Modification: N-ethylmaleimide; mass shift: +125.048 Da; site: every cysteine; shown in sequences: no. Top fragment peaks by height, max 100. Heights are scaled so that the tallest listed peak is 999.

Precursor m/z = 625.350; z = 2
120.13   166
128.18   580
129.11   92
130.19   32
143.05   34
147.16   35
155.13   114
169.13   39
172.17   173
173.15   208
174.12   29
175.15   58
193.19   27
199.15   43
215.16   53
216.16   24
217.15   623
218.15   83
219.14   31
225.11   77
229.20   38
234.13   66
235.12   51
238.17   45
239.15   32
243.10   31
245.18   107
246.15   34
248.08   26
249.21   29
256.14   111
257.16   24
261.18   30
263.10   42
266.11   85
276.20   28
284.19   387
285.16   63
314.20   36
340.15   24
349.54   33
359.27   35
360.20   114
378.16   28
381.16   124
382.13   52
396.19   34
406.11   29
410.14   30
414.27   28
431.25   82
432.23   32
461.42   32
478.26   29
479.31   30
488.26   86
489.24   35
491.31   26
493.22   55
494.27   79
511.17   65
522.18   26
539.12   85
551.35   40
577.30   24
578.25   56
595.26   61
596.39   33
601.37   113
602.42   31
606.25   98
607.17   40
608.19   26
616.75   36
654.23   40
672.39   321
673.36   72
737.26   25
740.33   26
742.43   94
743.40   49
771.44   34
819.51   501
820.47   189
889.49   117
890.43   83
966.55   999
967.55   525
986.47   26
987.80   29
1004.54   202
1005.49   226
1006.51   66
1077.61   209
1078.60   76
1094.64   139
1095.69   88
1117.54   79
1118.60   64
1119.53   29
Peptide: (ac)-IQFFAIEIAR
Certainty: 85%
Modifications: acetylation on the N-terminus | Chemical formula: C60H92N14O15 | Matched intensity: 54% | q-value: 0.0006 | Order taken from the database: none
Peak assignments: 966.55 -> y8; 128.18 -> a1; 967.55 -> y8+i; 819.51 -> y7; 284.19 -> b2; 672.39 -> y6; 1077.61 -> y9-17; 1004.54 -> b8; 820.47 -> y7+i; 120.13 -> F immonium; 1094.64 -> y9; 601.37 -> y5; 256.14 -> a2; 1095.69 -> y9+i; 488.26 -> y4; 266.11 -> b2-18; 431.25 -> b3; 1078.60 -> y9-17+i; 673.36 -> y6+i; 175.15 -> y1; 578.25 -> b4; 229.20 -> y2-17; 489.24 -> y4+i; 359.27 -> y3; 246.15 -> y2; 432.23 -> b3+i; 602.42 -> y5+i; 414.27 -> b3-17; 986.47 -> b8-18

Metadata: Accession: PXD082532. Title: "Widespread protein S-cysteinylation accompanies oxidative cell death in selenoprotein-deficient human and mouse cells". Species listed for the study: Homo sapiens and Mus musculus. The sample: extract: in-gel tryptic digest. Protein digestion was performed with trypsin. Measured on Orbitrap Fusion Lumos (HCD). Low-resolution MS/MS; allow 0.5 m/z on fragment masses.